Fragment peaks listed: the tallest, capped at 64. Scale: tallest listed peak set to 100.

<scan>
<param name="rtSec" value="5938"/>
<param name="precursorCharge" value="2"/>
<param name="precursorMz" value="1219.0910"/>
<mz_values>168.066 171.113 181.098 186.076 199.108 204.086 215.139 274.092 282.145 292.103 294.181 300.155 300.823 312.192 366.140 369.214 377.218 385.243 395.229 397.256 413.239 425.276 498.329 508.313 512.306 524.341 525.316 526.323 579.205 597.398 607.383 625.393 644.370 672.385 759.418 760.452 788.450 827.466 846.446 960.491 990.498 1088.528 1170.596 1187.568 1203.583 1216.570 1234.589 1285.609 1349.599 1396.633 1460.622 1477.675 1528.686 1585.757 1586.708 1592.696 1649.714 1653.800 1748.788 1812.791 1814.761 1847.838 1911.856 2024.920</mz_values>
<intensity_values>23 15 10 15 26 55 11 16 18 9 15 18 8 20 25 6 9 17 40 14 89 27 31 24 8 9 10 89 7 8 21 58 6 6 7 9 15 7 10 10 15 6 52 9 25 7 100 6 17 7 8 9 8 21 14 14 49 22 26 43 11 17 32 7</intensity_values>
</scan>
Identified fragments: 397.26 -> y3 +HLK; 525.32 -> y4 +Q; 672.39 -> y5 +F; 759.42 -> y6 +S; 846.45 -> y7 +S; 990.50 -> y9 +GS; 1234.59 -> y11 +PM(ox); 1349.60 -> y12 +D; 1477.68 -> y13 +Q; 1592.70 -> y14 +D; 1649.71 -> y15 +G; 1812.79 -> y16 +Y; 1911.86 -> y17 +V; 2024.92 -> y18 +I; 199.11 -> b2 +TP; 300.16 -> b3 +T; 413.24 -> b4 +L; 526.32 -> b5 +I; 625.39 -> b6 +V; 788.45 -> b7 +Y; 960.49 -> b9 +GD; 1203.58 -> b11 +QD; 1170.60 -> y11-CH4SO; 1216.57 -> y11-H2O; 1285.61 -> y12-CH4SO; 181.10 -> b2-H2O; 282.15 -> b3-H2O; 395.23 -> b4-H2O; 508.31 -> b5-H2O; 607.38 -> b6-H2O; 827.47 -> b8-H2O; 1748.79 -> b17-NH3; 171.11 -> a2; 385.24 -> a4; 498.33 -> a5; 597.40 -> a6; 215.14 -> int TL; 294.18 -> int PTL-H2O; 312.19 -> int PTL; 425.28 -> int PTLI; 524.34 -> int PTLIV
Peptide: TPTLIVYGDQDPM(ox)GSSSFQHLK
Reliability: secure
Mass error: +1.8 ppm; Explained intensity: 76%; Bond coverage: 16 of 21; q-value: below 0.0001

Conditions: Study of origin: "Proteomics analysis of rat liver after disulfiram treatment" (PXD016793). Taxonomy: Rattus norvegicus. Sample details: strain: Sprague-Dawley; material: liver; treatment: none (standard diet alone); dose: 0 mg/kg body weight; medium: standard diet; time: 12 weeks. Proteins were subjected to digestion with trypsin. The instrument was Q Exactive, and the fragmentation method was HCD.